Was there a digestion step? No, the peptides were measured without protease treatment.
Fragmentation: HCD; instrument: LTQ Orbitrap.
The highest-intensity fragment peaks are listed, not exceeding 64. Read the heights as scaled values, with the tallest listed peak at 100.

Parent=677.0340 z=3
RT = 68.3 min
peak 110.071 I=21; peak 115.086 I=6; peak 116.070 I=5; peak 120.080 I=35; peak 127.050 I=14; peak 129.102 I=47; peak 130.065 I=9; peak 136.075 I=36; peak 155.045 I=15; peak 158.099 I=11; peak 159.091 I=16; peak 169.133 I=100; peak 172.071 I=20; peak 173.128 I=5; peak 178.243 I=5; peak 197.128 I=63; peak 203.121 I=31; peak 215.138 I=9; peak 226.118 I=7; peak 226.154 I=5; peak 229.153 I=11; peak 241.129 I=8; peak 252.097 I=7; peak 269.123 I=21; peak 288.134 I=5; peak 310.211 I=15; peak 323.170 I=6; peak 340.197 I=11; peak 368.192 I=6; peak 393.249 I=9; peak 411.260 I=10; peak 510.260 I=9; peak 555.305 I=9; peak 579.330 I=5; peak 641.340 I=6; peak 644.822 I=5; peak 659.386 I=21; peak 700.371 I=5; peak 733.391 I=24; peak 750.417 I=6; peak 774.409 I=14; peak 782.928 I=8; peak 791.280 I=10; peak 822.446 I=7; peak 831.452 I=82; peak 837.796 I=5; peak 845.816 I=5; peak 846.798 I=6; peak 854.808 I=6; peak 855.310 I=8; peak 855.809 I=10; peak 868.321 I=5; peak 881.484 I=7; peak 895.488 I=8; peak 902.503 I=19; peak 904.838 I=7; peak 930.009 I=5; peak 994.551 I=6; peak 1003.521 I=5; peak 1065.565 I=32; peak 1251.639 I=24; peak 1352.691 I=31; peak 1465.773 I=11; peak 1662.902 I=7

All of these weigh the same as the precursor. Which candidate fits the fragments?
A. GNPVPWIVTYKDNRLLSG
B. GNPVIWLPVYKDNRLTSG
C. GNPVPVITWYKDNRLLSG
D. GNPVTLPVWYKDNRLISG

Final answer: C, GNPVPVITWYKDNRLLSG. In terms of matched b and y ions, the counts are 9 for A, 4 for B, 13 for C and 9 for D.

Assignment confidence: 99%
Labelled peaks: 659.386 [y6] | 774.409 [y7] | 902.503 [y8] | 1065.565 [y9] | 1251.639 [y10] | 1352.691 [y11] | 1465.773 [y12] | 733.391 [y12++] | 782.928 [y13++] | 831.452 [y14++] | 172.071 [b2] | 269.123 [b3] | 368.192 [b4] | 822.446 [y14-H2O++] | 155.045 [b2-NH3] | 252.097 [b3-NH3] | 241.129 [a3] | 340.197 [a4] | 169.133 [PV-CO internal] | 197.128 [PV internal] | 215.138 [IT internal] | 288.134 [TW internal] | 310.211 [PVI internal] | 393.249 [PVPV internal] | 411.260 [PVIT internal] | 136.075 [imm(Y)] | 159.091 [imm(W)]